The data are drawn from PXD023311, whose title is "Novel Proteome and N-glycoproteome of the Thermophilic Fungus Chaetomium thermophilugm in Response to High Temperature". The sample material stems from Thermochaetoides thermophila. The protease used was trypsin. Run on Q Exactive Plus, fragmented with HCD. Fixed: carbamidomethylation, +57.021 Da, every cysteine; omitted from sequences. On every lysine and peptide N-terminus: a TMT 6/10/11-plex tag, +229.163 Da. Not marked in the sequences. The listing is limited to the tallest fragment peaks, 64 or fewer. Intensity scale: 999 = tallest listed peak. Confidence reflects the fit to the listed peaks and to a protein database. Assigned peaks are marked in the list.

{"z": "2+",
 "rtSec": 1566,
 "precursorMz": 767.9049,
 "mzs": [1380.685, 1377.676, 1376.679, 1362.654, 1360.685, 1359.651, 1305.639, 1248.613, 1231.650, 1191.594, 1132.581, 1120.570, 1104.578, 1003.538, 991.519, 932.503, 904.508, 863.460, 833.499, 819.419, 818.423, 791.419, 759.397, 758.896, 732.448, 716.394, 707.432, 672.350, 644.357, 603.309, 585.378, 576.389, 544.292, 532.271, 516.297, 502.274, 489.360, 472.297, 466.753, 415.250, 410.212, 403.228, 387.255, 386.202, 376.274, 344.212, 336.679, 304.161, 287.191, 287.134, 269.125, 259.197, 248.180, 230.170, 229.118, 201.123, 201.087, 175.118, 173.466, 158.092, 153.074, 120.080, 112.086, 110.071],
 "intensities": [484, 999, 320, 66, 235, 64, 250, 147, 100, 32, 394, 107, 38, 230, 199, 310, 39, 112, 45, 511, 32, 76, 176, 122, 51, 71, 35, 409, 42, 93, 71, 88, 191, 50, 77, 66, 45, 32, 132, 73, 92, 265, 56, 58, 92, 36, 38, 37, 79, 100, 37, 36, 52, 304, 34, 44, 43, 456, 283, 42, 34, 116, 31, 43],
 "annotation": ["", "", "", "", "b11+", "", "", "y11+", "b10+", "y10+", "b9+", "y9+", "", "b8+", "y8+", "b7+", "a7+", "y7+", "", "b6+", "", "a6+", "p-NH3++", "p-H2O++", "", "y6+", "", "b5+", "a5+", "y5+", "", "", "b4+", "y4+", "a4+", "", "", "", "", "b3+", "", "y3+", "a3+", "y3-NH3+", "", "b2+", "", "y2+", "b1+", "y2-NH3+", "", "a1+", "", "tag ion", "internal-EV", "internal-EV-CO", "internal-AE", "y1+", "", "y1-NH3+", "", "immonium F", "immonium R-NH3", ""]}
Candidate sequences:
- GGAEQFIAEVER	99%
Modifications: only the fixed ones | Elemental formula: C64[13C]4H108N17[15N]O22 | Error: -2.5 ppm | Intensity explained: 61% | Bonds covered: 11 of 11 | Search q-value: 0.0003 | Protein's organism: Chaetomium thermophilum | Measured neutral mass: 1533.795 Da | Order taken from the database: none
Looks chimeric with: EIIFTSGATESNNMSIK (3+, m/z 767.41): 376.274 = y1+, 472.297 = b2+, 489.360 = y2+, 576.389 = y3+, 585.378 = b3+, 707.432 = y4+, 732.448 = b4+, 833.499 = b5+